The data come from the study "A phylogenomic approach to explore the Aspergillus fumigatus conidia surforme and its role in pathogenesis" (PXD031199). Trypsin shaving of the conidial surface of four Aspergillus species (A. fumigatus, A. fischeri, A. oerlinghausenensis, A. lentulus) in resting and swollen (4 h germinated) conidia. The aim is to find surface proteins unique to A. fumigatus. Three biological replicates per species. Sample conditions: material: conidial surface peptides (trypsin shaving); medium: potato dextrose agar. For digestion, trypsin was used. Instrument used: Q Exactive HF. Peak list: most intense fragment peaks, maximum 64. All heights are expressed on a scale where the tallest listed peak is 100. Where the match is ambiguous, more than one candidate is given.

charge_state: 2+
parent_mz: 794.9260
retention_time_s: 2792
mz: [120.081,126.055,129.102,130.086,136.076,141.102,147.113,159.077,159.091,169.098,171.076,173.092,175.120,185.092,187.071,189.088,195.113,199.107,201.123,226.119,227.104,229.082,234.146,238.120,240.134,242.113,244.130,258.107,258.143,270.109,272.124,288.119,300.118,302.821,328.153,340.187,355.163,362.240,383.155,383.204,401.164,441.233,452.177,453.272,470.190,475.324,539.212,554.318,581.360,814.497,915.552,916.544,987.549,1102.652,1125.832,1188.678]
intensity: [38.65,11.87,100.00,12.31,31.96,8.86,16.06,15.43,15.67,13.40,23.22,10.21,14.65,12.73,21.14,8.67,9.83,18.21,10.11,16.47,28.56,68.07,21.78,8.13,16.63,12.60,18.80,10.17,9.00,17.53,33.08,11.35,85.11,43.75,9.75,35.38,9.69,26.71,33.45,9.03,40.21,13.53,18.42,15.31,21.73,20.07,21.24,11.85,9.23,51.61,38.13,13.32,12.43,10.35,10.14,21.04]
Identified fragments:
y1 147.113
y2 234.146
y3 362.240
y4 475.324
y7 814.497
y8 915.552
y11 1188.678
b2 229.082
b3 300.118
b4 401.164
y1-H2O 129.102
y1-NH3 130.086
b4-H2O 383.155
b5-H2O 470.190
a3 272.124
internal-DAT-H2O 270.109
internal-DAT 288.119
internal-TPE 328.153
internal-PEL 340.187
internal-TPEL 441.233
internal-PELL 453.272
Match: [+42.0106]-ADATSSVTPELLKSK, 99%
Elemental formula: C68H117N17O26; Monoisotopic mass: 1587.8356 Da; Precursor mass error: +1.2 ppm; Intensity explained: 56%; Order not fixed by the main ion series: A1-D2, S5-V7, P9-L11